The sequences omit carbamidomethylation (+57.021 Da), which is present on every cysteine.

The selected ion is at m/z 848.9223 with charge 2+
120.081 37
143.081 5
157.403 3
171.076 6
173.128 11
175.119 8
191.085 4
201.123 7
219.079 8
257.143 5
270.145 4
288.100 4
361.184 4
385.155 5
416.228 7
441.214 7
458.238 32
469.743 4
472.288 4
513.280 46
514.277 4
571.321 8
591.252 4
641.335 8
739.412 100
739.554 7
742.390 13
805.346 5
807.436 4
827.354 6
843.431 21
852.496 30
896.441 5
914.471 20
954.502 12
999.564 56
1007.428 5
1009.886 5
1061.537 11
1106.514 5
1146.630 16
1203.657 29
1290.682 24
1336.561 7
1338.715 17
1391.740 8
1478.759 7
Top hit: SMSTSGFFLPALPGER
Confidence in the match: 99%
Other candidates: n/a
Calculated mass: 1695.8290 Da; Precursor error: +0.6 ppm; Explained intensity: 59%; Bonds covered: 12 of 15; Organism: Toxoplasma gondii; Order taken from the database: S1-M2, P10-A11, G14-E15
Interpreted peaks: 120.081 (Imm-F) | 175.119 (y1) | 191.085 (a2) | 219.079 (b2) | 288.100 (b3-H2O) | 361.184 (y3) | 441.214 (y4-NH3) | 458.238 (y4) | 571.321 (y5) | 739.412 (y7) | 852.496 (y8) | 999.564 (y9) | 1146.630 (y10) | 1203.657 (y11) | 1290.682 (y12) | 1391.740 (y13) | 1478.759 (y14)

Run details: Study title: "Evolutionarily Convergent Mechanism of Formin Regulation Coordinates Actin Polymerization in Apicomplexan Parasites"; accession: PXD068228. Biological source: Toxoplasma gondii ME49. Recorded for this sample: strain: ME49; extract: in-gel tryptic digest. Protease: trypsin. Instrument = Orbitrap Eclipse.